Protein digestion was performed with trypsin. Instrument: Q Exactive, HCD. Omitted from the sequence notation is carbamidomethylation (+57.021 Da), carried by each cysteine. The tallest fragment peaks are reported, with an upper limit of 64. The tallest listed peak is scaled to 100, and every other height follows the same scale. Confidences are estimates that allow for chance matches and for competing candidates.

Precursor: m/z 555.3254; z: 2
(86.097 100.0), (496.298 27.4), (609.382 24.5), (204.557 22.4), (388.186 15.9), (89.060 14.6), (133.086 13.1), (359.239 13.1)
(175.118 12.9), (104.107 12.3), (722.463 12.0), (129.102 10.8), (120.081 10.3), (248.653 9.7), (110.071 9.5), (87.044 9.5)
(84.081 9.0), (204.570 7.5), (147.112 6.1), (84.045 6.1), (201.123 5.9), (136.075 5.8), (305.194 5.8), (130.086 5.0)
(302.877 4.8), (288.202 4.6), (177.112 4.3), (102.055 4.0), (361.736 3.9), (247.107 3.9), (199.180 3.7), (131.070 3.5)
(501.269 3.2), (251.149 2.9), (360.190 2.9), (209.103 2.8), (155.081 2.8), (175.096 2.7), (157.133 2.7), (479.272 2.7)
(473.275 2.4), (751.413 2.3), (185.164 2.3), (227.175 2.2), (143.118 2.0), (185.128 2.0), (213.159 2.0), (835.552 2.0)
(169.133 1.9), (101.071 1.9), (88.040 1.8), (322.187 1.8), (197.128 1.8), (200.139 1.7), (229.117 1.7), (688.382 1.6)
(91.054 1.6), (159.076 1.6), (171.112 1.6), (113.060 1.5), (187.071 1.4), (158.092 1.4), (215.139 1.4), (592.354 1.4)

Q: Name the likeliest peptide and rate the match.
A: [Gln->pyro-Glu]-QYLLLHALR, firm

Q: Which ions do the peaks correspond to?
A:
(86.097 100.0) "immonium L/I", (496.298 27.4) "y4", (609.382 24.5) "y5", (204.557 22.4) "unknown", (388.186 15.9) "b3", (89.060 14.6) "unknown", (133.086 13.1) "unknown", (359.239 13.1) "y3"
(175.118 12.9) "y1", (104.107 12.3) "unknown", (722.463 12.0) "y6", (129.102 10.8) "unknown", (120.081 10.3) "unknown", (248.653 9.7) "y4(2+)", (110.071 9.5) "immonium H", (87.044 9.5) "unknown"
(84.081 9.0) "unknown", (204.570 7.5) "unknown", (147.112 6.1) "unknown", (84.045 6.1) "a1", (201.123 5.9) "unknown", (136.075 5.8) "immonium Y", (305.194 5.8) "y5(2+)", (130.086 5.0) "unknown"
(302.877 4.8) "unknown", (288.202 4.6) "y2", (177.112 4.3) "unknown", (102.055 4.0) "unknown", (361.736 3.9) "y6(2+)", (247.107 3.9) "a2", (199.180 3.7) "internal-LL-28", (131.070 3.5) "unknown"
(501.269 3.2) "b4", (251.149 2.9) "internal-LH", (360.190 2.9) "a3", (209.103 2.8) "internal-HA", (155.081 2.8) "unknown", (175.096 2.7) "unknown", (157.133 2.7) "internal-AL-28", (479.272 2.7) "y4-17"
(473.275 2.4) "a4", (751.413 2.3) "b6", (185.164 2.3) "unknown", (227.175 2.2) "internal-LL", (143.118 2.0) "unknown", (185.128 2.0) "internal-AL", (213.159 2.0) "unknown", (835.552 2.0) "y7"
(169.133 1.9) "unknown", (101.071 1.9) "immonium Q", (88.040 1.8) "unknown", (322.187 1.8) "internal-LHA", (197.128 1.8) "unknown", (200.139 1.7) "unknown", (229.117 1.7) "unknown", (688.382 1.6) "unknown"
(91.054 1.6) "unknown", (159.076 1.6) "unknown", (171.112 1.6) "unknown", (113.060 1.5) "unknown", (187.071 1.4) "unknown", (158.092 1.4) "y1-17", (215.139 1.4) "unknown", (592.354 1.4) "y5-17"

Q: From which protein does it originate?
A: Cullin-associated NEDD8-dissociated protein 2 (Cand2, Q6ZQ73), residues 910 to 918.

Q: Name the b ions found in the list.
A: b3, b4 and b6.

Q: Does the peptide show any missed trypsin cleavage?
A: There are none.

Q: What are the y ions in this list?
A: y1, y2, y3, y4, y5, y6 and y7.